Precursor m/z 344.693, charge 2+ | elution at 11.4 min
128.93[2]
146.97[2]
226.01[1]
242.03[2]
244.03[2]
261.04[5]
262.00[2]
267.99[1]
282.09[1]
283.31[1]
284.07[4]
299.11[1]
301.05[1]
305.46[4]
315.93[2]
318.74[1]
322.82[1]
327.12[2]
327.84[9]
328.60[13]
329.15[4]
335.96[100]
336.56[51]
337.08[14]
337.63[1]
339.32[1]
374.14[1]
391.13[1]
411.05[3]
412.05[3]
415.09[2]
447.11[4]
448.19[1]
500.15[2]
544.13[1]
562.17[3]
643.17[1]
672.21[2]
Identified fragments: 244.03: y2-H2O, 335.96: parent-H2O²⁺, 336.56: parent-NH3²⁺, 447.11: y5, 448.19: y5 isotope
Matches:
- QLGAGSR, 0.45

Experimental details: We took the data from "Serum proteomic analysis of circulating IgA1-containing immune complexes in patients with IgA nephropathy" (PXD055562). The sample was obtained from Homo sapiens. Protease used: trypsin. Acquisition was done on LTQ Orbitrap Velos. Fragments were measured at unit resolution, so match them within 0.5 m/z.